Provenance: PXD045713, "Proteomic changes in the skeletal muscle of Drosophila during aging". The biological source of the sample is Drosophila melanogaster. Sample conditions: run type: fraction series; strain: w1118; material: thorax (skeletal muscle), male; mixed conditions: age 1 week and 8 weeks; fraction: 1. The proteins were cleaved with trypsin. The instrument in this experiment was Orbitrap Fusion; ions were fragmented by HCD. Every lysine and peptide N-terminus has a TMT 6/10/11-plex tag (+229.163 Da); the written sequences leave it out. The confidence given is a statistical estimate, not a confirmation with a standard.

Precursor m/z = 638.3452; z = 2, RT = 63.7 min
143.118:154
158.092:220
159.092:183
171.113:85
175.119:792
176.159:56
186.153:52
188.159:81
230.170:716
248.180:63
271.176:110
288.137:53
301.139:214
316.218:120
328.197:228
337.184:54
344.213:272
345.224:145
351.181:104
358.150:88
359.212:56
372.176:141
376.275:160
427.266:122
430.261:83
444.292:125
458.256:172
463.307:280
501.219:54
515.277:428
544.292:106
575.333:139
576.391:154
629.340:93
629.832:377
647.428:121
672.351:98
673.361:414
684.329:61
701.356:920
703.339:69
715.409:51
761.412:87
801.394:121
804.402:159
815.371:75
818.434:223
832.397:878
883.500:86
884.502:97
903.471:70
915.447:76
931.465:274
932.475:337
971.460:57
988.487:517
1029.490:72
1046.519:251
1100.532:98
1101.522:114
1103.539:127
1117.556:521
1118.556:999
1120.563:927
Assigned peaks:
ion	m/z
y1	175.119
y3	345.224
y4	444.292
y5	575.333
y6	761.412
y7	818.434
y8	932.475
b1	344.213
b2	458.256
b3	515.277
b4	701.356
b5	832.397
b6	931.465
b7	988.487
y1-NH3	158.092
y2-NH3	271.176
y3-NH3	328.197
y4-NH3	427.266
y8-NH3	915.447
b4-NH3	684.329
b5-NH3	815.371
b7-NH3	971.460
a1	316.218
a2	430.261
a4	673.361
a5	804.402
a6	903.471
parent-H2O++	629.340
parent-NH3++	629.832
int. GI-CO	143.118
int. GI	171.113
int. MVG	288.137
int. NGW	358.150
imm W	159.092
whole tag	230.170
Proposed peptide: NNGWMVGIR
Probability correct: 0.99
Mods: only the fixed ones; Error: +0.1 ppm; Backbone bonds with an ion: 8 of 8; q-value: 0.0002; From protein: LD37516p (Dmel\CG11771, Q9VC06); Position in protein: 465-473; Organism: Drosophila melanogaster; Residues whose order the peaks leave open: none
Apparently also in the isolation window: EANQEINPALENLAR (3+), giving b3 544.292, b4 672.351, y6 715.409, b5 801.394, y8 883.500